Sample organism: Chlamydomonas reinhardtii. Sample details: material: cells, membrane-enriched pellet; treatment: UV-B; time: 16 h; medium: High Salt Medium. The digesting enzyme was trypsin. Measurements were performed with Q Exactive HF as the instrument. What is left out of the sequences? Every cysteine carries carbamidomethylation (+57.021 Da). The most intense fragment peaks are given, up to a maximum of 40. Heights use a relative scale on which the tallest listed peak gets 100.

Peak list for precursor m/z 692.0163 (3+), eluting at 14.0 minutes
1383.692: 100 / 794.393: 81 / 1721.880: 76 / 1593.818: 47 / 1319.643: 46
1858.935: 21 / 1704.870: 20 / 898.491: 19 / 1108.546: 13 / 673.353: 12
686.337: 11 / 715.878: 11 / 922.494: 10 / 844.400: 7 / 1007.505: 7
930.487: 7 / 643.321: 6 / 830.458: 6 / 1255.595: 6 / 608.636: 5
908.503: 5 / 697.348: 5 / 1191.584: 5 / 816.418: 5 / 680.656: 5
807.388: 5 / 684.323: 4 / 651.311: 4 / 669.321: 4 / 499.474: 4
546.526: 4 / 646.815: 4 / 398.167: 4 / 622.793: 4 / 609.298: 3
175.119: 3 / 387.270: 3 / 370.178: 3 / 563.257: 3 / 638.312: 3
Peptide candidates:
- AGSHQYSIREDEAKDLVR: high, 90%
Chemical formula: C87H140N28O31
Theoretical neutral mass: 2073.0239 Da
Explained intensity: 34%
Protein match: Heat shock protein 90C (HSP90C, Q66T67)
Residues: 230-247
Protein's organism: Chlamydomonas reinhardtii
Precursor neutral mass: 2073.027 Da
Residues the ladder does not order: A1-S3, S7-I8, R9-D11, E12-D15, L16-V17
Assigned peaks: y1 (175.119) | y3 (387.270) | y12 2+ (715.878) | y13 (1593.818) | y14 (1721.880) | y15 (1858.935) | b8 (844.400) | b11 2+ (622.793) | y14-NH3 (1704.870) | prec-NH3 3+ (686.337)